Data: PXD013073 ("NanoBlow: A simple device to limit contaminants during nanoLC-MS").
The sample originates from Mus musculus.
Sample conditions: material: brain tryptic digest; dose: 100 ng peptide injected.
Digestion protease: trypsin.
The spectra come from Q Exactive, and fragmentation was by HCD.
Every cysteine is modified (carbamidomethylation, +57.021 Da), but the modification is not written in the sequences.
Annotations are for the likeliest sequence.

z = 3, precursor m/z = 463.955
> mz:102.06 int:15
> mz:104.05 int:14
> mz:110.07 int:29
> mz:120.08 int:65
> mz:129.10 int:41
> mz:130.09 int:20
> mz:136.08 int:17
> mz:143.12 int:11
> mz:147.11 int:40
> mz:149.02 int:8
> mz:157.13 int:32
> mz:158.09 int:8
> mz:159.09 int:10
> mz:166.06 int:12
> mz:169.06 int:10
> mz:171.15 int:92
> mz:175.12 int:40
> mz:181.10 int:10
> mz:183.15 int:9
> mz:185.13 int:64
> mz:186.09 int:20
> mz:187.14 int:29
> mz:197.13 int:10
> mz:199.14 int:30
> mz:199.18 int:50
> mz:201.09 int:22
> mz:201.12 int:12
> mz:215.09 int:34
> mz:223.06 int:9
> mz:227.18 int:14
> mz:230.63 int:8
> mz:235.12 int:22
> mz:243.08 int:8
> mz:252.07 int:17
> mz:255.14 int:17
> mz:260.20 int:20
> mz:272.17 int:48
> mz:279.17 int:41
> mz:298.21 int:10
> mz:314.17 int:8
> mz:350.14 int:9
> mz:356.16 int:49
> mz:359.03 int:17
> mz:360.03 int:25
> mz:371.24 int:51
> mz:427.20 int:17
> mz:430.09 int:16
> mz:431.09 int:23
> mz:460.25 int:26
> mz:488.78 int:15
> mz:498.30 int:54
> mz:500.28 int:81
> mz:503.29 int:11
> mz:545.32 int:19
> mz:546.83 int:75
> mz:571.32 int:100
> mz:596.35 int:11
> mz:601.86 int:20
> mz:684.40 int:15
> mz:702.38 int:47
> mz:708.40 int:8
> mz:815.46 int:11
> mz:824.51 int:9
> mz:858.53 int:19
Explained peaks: Imm-H at 110.07, y1-H2O at 129.10, y1-NH3 at 130.09, y1 at 147.11, a2 at 171.15, y3++ at 187.14, b2 at 199.14, y2 at 260.20, b3 at 298.21, internal PHD at 350.14, y9++ at 498.30, b10-H2O++ at 500.28, y10++ at 546.83, y11++ at 596.35, y8 at 858.53
Top candidate: VVVPHDVGLTILK
Assignment confidence: near certain, 99%
Modified residues: none; Elemental formula: C65H112N16O17; Monoisotopic mass: 1388.8391 Da; Bond coverage: 7 of 12; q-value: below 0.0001; Taxon: Mus musculus; Neutral mass: 1388.843 Da